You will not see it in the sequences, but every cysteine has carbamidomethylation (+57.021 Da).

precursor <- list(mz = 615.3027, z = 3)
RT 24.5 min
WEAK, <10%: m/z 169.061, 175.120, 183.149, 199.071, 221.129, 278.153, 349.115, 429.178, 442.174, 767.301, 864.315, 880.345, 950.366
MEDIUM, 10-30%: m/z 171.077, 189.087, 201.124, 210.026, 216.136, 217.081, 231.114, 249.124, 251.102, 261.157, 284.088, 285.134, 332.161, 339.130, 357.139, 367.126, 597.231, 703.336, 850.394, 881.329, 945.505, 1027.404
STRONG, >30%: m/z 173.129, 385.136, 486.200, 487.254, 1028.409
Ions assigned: [(216.136, "b2"), (261.157, "y2"), (487.254, "y4"), (703.336, "y6"), (850.394, "y7")]
Best match: SKPIYNQYFTDPENK (fairly confident, 90%)
Modified residues: none
Elemental formula: C84H122N20O27
Mass error: +4.0 ppm
Backbone bonds with an ion: 5 of 14
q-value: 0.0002
Observed mass: 1842.886 Da
Order not shown by the fragments: S1-K2, P3-Y8, T10-D11, P12-E13, N14-K15

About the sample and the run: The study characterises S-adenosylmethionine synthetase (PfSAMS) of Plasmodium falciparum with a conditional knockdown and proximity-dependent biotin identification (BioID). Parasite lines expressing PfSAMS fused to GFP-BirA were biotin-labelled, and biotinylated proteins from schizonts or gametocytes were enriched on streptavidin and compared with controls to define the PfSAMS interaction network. Sample details: organism: Plasmodium falciparum; strain: NF54; extract: streptavidin pull-down of biotinylated proteins; method: nanoLC-MS/MS Orbitrap Exploris 480 DDA positive mode. Proteolytic enzyme: trypsin. Peptide fragmentation: HCD.